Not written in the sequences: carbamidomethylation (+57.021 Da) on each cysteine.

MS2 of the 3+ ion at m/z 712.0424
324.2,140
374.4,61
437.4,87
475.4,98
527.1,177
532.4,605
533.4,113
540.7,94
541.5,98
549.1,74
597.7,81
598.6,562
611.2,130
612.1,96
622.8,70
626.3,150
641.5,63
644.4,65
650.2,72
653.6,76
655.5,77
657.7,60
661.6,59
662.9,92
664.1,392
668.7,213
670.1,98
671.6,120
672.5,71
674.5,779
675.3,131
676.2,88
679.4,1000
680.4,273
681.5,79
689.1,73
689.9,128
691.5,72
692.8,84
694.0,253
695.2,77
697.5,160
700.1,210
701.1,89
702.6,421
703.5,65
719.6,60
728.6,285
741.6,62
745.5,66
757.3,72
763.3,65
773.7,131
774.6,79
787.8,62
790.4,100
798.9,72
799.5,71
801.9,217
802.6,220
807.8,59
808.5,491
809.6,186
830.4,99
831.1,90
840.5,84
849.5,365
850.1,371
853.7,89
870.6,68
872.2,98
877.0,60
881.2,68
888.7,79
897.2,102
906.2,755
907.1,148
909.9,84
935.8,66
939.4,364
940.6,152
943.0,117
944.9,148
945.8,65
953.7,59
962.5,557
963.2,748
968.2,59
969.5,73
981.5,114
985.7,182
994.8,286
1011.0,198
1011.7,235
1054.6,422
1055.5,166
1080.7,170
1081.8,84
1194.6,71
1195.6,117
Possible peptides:
1. IPIITDKEAVDMEFGTGAVK: 99%
Calculated mass: 2133.1028 Da; Error: +1.2 ppm; Backbone bonds with an ion: 15 of 19; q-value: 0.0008; Protein's organism: Saccharomyces cerevisiae; Precursor neutral mass: 2133.105 Da; Order not shown by the fragments: K7-V10, G17-A18
Matched peaks:
| m/z | ion |
|---|---|
| 679.4 | y7 |
| 674.5 | y19^3 |
| 906.2 | y17^2 |
| 532.4 | y6 |
| 598.6 | b11^2 |
| 962.5 | y18^2 |
| 808.5 | y8 |
| 1054.6 | y10 |
| 664.1 | b12^2 |
| 849.5 | y16^2 |
| 939.4 | y9 |
| 994.8 | b19^2 |
| 728.6 | b13^2 |
| 680.4 | y7 M+1 |
| 801.9 | b14^2 |
| 1011.0 | y19^2 |
| 809.6 | y8 M+1 |
| 985.7 | b19-H2O^2 |
| 1080.7 | b10 |
| 1055.5 | y10 M+1 |
| 940.6 | y9 M+1 |
| 944.9 | b18^2 |
| 324.2 | b3 |
| 533.4 | y6 M+1 |
| 872.2 | b16-H2O^2 |
| 475.4 | y5 |
| 437.4 | b4 |
| 1081.8 | b10 M+1 |
| 798.9 | y15^2 |
| 881.2 | b16^2 |
| 741.6 | y14^2 |
| 374.4 | y4 |

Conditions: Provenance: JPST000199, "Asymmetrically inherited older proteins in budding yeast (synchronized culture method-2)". The specimen is from Saccharomyces cerevisiae. The sample: run type: fraction series; material: daughter cells; time: one synchronized cell cycle from virgin G1 cells; fraction: 4. The proteins were cleaved with trypsin. Analysis was carried out on LTQ Orbitrap. Fragment m/z values are accurate only to about 0.5.